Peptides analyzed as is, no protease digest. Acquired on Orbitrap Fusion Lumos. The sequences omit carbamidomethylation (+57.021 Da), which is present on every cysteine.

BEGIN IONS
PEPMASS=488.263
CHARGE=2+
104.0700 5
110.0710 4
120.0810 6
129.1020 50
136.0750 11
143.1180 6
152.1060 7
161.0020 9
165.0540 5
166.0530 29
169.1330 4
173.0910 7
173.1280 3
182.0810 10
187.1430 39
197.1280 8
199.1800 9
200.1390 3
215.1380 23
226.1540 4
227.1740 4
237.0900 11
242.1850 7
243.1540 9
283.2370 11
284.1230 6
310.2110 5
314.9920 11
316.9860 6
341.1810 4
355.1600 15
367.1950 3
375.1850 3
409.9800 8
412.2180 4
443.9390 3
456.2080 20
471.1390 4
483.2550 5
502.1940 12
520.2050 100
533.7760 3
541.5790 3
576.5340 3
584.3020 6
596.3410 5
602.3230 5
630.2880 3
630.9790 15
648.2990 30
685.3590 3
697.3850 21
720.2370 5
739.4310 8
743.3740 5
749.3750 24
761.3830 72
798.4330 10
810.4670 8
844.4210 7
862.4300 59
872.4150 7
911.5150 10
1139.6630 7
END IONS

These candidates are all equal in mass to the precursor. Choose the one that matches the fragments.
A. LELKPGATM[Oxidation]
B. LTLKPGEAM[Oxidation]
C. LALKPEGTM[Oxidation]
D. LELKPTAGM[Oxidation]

Candidate B, LTLKPGEAM[Oxidation].

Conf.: 99%
Peak identities: 520.2050 (y5); 761.3830 (y7); 862.4300 (y8); 187.1430 (a2); 648.2990 (y6); 166.0530 (y1); 215.1380 (b2); 697.3850 (y7-CH4SO); 456.2080 (y5-CH4SO); 355.1600 (internal-PGEA); 502.1940 (y5-H2O); 237.0900 (y2); 798.4330 (y8-CH4SO); 197.1280 (b2-H2O); 739.4310 (b7); 810.4670 (b8); 173.0910 (y2-CH4SO); 242.1850 (internal-LK); 844.4210 (y8-H2O); 584.3020 (y6-CH4SO); 284.1230 (internal-PGE); 743.3740 (y7-H2O); 310.2110 (b3-H2O); 226.1540 (internal-KP); 412.2180 (internal-KPGE); 630.2880 (y6-H2O)